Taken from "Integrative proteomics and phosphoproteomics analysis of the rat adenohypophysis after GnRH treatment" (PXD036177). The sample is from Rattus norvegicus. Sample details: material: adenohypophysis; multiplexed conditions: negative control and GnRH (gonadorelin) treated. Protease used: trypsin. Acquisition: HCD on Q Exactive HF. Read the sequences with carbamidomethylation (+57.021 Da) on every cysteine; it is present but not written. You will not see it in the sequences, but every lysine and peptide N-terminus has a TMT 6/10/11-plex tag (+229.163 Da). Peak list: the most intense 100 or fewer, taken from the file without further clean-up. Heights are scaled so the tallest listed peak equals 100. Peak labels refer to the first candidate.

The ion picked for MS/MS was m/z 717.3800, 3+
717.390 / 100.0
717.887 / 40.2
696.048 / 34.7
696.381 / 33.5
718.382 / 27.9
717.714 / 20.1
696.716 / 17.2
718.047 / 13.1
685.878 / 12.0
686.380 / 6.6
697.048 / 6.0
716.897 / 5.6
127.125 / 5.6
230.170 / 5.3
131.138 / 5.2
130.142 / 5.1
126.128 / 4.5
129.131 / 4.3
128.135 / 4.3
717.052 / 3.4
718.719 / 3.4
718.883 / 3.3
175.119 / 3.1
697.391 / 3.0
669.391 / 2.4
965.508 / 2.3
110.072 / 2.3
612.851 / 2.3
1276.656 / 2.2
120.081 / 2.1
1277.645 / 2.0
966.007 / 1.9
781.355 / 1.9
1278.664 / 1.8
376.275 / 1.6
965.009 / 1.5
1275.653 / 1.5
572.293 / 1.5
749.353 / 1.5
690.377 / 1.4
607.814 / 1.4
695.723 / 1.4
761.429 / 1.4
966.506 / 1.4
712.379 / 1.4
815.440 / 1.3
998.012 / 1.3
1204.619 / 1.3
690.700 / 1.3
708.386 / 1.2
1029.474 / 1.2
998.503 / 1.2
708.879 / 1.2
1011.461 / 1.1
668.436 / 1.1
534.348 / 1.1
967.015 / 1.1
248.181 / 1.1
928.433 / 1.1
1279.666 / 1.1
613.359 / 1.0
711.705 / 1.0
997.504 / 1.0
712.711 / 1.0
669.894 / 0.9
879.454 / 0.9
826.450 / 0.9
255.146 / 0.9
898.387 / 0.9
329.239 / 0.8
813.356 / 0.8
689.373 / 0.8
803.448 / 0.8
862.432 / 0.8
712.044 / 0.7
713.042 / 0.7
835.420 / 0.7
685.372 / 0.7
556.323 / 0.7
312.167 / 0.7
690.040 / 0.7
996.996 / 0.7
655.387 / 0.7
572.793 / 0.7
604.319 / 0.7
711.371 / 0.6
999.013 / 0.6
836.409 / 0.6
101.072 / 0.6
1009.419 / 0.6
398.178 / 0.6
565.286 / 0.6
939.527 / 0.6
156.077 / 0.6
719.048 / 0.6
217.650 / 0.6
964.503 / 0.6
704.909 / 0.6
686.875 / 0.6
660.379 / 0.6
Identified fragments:
175.119 y1
813.356 y6
329.239 b1
612.851 b9++
669.391 b10++
761.429 b12++
398.178 y6-H2O++
668.436 b4-NH3
711.371 precursor-H2O+++
711.705 precursor-NH3+++
101.072 imm Q
230.170 intact tag
126.128 tag reporter
127.125 tag reporter
128.135 tag reporter
129.131 tag reporter
130.142 tag reporter
131.138 tag reporter
669.894 b10++ 13C
712.044 precursor-NH3+++ 13C
712.379 precursor-NH3+++ 13C2
712.711 precursor-NH3+++ 13C3
Possible identities:
1. VLSRPNAQELPSM(diox)YQR - tentative, 40%
Precursor neutral mass: 2149.118 Da